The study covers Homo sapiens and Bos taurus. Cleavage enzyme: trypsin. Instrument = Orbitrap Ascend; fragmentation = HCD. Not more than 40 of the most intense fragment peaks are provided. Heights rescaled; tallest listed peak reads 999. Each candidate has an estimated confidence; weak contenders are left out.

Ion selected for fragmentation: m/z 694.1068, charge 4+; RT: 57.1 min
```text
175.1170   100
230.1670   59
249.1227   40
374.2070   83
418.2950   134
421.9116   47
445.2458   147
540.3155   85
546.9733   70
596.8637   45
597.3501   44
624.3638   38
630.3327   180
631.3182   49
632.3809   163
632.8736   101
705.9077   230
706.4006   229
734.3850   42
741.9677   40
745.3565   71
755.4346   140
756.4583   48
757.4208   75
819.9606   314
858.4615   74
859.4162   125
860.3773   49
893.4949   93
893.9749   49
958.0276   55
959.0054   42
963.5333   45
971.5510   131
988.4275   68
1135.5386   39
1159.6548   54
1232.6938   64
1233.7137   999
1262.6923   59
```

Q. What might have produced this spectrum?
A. [TMTpro]-LVPGRHDIAFVEFENDGQAGAAR - near certain, 99%

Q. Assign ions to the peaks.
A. 819.9606 is b12²⁺, 705.9077 is b10²⁺, 630.3327 is y7, 632.3809 is b9²⁺, 445.2458 is y5, 755.4346 is b11²⁺, 418.2950 is b1, 859.4162 is y9, 175.1170 is y1, 893.4949 is b13²⁺, 540.3155 is b7²⁺, 374.2070 is y4, 745.3565 is y8, 546.9733 is b12³⁺, 988.4275 is y10, 958.0276 is b14²⁺, 421.9116 is b9³⁺, 596.8637 is b8²⁺, 734.3850 is b17³⁺

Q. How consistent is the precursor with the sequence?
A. The expected m/z is 694.1140, making the error -10.3 ppm.

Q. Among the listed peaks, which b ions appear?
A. b1, b7, b8, b9, b10, b11, b12, b13, b14 and b17.

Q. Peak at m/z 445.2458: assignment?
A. m/z 445.2458 is identified as y5, representing the last 5 residues (AGAAR), charge 1+.